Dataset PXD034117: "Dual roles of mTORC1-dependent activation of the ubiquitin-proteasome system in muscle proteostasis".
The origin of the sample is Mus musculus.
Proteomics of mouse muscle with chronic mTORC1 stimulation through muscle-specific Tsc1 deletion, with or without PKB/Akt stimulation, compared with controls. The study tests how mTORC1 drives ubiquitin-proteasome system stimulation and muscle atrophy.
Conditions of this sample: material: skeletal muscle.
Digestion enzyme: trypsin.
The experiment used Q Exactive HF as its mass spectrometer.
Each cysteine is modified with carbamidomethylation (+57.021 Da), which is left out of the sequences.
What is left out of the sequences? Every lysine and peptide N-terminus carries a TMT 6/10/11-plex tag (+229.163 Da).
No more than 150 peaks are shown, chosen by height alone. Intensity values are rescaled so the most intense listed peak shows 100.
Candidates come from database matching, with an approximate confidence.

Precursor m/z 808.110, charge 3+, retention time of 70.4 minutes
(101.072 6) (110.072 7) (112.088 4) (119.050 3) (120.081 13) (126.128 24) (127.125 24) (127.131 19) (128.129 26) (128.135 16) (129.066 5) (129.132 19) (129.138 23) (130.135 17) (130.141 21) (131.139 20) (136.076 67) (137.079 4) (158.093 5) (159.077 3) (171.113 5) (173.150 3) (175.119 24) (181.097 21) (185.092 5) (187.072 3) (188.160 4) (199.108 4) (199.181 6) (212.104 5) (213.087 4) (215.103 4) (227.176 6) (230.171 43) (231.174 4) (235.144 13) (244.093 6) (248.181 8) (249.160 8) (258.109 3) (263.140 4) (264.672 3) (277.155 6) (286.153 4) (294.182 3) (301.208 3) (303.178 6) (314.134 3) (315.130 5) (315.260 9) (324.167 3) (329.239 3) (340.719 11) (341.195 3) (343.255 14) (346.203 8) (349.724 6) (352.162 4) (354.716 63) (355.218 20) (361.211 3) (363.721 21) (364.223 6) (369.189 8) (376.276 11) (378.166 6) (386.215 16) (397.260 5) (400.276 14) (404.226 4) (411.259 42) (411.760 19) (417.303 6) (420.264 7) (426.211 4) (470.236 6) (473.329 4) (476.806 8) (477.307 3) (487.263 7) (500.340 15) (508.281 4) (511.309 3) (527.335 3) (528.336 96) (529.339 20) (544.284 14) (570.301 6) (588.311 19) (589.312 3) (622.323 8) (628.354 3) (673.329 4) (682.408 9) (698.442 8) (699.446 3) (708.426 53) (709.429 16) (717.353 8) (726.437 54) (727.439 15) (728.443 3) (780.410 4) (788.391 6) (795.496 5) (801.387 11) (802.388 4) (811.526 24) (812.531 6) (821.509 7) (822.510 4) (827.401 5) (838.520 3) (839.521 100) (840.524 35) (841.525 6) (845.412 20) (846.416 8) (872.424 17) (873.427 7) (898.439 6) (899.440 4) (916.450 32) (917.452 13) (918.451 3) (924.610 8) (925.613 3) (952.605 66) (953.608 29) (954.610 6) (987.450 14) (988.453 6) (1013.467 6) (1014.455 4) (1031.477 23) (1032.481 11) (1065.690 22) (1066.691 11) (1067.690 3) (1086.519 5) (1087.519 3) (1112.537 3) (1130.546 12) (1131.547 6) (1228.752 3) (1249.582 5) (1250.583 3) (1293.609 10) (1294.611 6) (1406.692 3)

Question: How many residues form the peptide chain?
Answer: 20 residues.

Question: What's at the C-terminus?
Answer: That is arginine (R).

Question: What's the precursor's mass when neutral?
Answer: In daltons, 2421.308, from (m/z − 1.00728) × 3.

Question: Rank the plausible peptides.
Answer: {"IGQPTLLLYVDAGAETM(+15.99)TQR": 0.90}

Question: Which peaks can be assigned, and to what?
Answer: 101.072 [Imm-Q], 112.088 [Imm-R-NH3], 126.128 [reporter], 127.125 [reporter], 127.131 [reporter], 128.129 [reporter], 128.135 [reporter], 129.066 [internal AG], 129.132 [reporter], 129.138 [reporter], 130.135 [reporter], 130.141 [reporter], 131.139 [reporter], 136.076 [Imm-Y], 137.079 [Imm-Y M+1], 158.093 [y1-NH3], 159.077 [internal DA-CO], 171.113 [internal PT-CO], 175.119 [y1], 181.097 [internal PT-H2O], 187.072 [internal DA], 199.108 [internal PT], 199.181 [internal LL-CO], 215.103 [internal VD], 227.176 [internal LL], 230.171 [intact tag], 231.174 [intact tag M+1], 235.144 [internal YV-CO], 244.093 [internal DAG], 249.160 [internal LY-CO], 258.109 [internal GAE], 263.140 [internal YV], 277.155 [internal LY], 286.153 [y2-NH3], 303.178 [y2], 315.130 [internal DAGA], 315.260 [a1], 343.255 [b1], 378.166 [internal YVD], 386.215 [y3-H2O], 400.276 [b2], 404.226 [y3], 487.263 [y4-CH4SO], 500.340 [a3], 511.309 [b3-NH3], 528.336 [b3], 529.339 [b3 M+1], 588.311 [y5-CH4SO], 589.312 [y5-CH4SO M+1], 698.442 [a5], 699.446 [a5 M+1], 708.426 [b5-H2O], 709.429 [b5-H2O M+1], 717.353 [y6-CH4SO], 726.437 [b5], 727.439 [b5 M+1], 728.443 [b5 M+2], 788.391 [y7-CH4SO], 811.526 [a6], 812.531 [a6 M+1], 821.509 [b6-H2O], 822.510 [b6-H2O M+1], 839.521 [b6], 840.524 [b6 M+1], 841.525 [b6 M+2], 845.412 [y8-CH4SO], 846.416 [y8-CH4SO M+1], 916.450 [y9-CH4SO], 917.452 [y9-CH4SO M+1], 918.451 [y9-CH4SO M+2], 924.610 [a7], 925.613 [a7 M+1], 952.605 [b7], 953.608 [b7 M+1], 954.610 [b7 M+2], 1031.477 [y10-CH4SO], 1032.481 [y10-CH4SO M+1], 1065.690 [b8], 1066.691 [b8 M+1], 1067.690 [b8 M+2], 1130.546 [y11-CH4SO], 1131.547 [y11-CH4SO M+1], 1228.752 [b9], 1293.609 [y12-CH4SO], 1294.611 [y12-CH4SO M+1], 1406.692 [y13-CH4SO]

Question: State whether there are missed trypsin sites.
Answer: Count: 0.

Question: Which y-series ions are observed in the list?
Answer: y1, y2 and y3.

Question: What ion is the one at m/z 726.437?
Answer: The peak at m/z 726.437 is the ion b5, which here means the first 5 residues (IGQPT), charge 1+.

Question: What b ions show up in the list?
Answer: b1, b2, b3, b5, b6, b7, b8 and b9.